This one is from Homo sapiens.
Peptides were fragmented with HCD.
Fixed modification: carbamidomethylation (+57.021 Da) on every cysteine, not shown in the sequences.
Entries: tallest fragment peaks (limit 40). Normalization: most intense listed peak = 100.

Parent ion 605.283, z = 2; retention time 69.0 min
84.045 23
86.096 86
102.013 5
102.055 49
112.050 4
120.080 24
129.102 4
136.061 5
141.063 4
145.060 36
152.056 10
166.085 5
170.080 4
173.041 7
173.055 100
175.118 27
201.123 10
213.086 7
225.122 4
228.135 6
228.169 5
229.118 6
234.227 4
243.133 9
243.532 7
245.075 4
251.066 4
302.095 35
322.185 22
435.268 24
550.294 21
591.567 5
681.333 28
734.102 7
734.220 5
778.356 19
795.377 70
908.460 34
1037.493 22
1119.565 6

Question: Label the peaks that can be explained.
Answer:
| m/z | ion |
|---|---|
| 84.045 | imm E-H2O |
| 86.096 | imm L/I |
| 102.055 | imm E |
| 120.080 | imm F |
| 145.060 | a1+ |
| 173.055 | b1+ |
| 175.118 | y1+ |
| 201.123 | DL-CO internal |
| 225.122 | EL-H2O internal |
| 229.118 | DL internal |
| 243.133 | EL internal |
| 302.095 | b2+ |
| 322.185 | y2+ |
| 435.268 | y3+ |
| 550.294 | y4+ |
| 681.333 | y5+ |
| 778.356 | y6-NH3+ |
| 795.377 | y6+ |
| 908.460 | y7+ |
| 1037.493 | y8+ |

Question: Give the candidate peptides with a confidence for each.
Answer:
#1 (carb)-EELNMDLFR 0.99

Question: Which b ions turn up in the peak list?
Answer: b1 and b2.

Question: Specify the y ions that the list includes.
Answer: y1, y2, y3, y4, y5, y6, y7 and y8.

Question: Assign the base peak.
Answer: The ion b1+ accounts for m/z 173.055: the first residue (E), charge 1+.